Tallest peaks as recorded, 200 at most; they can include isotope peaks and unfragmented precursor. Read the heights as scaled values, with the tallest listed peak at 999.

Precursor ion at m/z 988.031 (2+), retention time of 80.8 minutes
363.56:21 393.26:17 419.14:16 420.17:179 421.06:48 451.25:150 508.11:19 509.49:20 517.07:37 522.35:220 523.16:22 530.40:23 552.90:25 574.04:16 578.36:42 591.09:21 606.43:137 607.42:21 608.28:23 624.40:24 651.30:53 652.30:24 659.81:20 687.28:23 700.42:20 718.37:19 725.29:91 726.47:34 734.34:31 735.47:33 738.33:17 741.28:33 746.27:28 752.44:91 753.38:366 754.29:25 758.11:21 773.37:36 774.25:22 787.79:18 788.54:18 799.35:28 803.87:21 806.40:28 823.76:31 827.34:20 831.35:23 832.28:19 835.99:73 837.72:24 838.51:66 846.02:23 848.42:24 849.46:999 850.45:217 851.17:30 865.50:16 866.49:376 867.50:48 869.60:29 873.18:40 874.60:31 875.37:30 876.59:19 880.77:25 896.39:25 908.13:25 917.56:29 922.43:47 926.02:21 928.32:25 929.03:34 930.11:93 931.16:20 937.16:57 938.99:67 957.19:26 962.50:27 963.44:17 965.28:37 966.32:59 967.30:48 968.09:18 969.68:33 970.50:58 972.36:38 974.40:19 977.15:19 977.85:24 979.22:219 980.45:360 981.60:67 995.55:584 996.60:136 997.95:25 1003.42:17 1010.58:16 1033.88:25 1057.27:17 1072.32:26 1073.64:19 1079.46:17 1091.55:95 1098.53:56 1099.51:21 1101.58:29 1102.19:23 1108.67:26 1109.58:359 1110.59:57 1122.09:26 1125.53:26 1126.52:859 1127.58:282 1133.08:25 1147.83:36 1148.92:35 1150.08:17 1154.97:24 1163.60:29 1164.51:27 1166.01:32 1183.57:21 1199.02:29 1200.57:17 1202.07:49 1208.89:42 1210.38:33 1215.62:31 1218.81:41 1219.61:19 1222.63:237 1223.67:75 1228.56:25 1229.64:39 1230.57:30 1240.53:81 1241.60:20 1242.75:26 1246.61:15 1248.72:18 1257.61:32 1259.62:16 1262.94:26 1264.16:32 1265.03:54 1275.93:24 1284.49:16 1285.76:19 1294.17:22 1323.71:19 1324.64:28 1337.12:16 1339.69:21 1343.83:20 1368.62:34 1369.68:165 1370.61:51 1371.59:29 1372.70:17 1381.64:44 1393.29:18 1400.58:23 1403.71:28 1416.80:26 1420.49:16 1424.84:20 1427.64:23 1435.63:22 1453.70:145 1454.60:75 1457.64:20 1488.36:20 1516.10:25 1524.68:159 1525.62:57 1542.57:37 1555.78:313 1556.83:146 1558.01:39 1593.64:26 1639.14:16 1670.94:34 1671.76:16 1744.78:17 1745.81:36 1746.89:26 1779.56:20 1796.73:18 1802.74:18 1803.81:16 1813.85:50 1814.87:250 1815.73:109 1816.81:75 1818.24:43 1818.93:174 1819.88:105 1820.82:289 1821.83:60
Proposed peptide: (+304.21)-DWFIEMPTEAK(+304.21)
Reliability: firm, 99%
Competing matches: -
Mods: a TMTpro tag on the N-terminus and a TMTpro tag on K11 | Formula: C79[13C]14H141N15[15N]4O25S | Calculated mass: 1974.0418 Da | Bond coverage: 10 of 10 | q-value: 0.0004 | Protein: Microtubule-associated protein 2 (MAP2, P11137) | Species: Homo sapiens | Observed mass: 1974.047 Da
What each peak is: 451.25 (y1+ +K(+304.21)); 522.35 (y2+ +A); 651.30 (y3+ +E); 752.44 (y4+ +T); 849.46 (y5+ +P); 980.45 (y6+ +M); 1109.58 (y7+ +E); 1222.63 (y8+ +I); 1369.68 (y9+ +F); 1555.78 (y10+ +W); 420.17 (b1+ +(+304.21)-D); 606.43 (b2+ +W); 753.38 (b3+ +F); 866.49 (b4+ +I); 995.55 (b5+ +E); 1126.52 (b6+ +M); 1324.64 (b8+ +PT); 1453.70 (b9+ +E); 1524.68 (b10+ +A); 962.50 (y6-H2O+); 1091.55 (y7-H2O+); 848.42 (b4-H2O+); 1435.63 (b9-H2O+); 578.36 (a2+); 725.29 (a3+); 838.51 (a4+); 979.22 (precursor-H2O++); 421.06 (b1+ isotope); 523.16 (y2+ isotope); 607.42 (b2+ isotope); 652.30 (y3+ isotope); 754.29 (b3+ isotope); 850.45 (y5+ isotope); 867.50 (b4+ isotope); 981.60 (y6+ isotope); 996.60 (b5+ isotope); 1110.59 (y7+ isotope); 1127.58 (b6+ isotope); 1370.61 (y9+ isotope); 1454.60 (b9+ isotope); 1525.62 (b10+ isotope); 1556.83 (y10+ isotope)

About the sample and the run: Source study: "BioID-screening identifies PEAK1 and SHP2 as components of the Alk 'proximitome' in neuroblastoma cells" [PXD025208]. The specimen is from Homo sapiens. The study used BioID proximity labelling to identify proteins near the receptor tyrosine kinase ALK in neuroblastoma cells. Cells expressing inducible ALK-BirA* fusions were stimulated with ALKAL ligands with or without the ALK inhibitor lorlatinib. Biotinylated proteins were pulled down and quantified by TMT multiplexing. Recorded for this sample: strain: neuroblastoma cell line expressing inducible ALK-BirA*; material: cells; extract: streptavidin pull-down of biotinylated proteins. Proteins were cut into peptides with trypsin. Data were collected with CID fragmentation on Orbitrap Fusion Lumos. The fragment scans are low resolution (about ±0.5 m/z).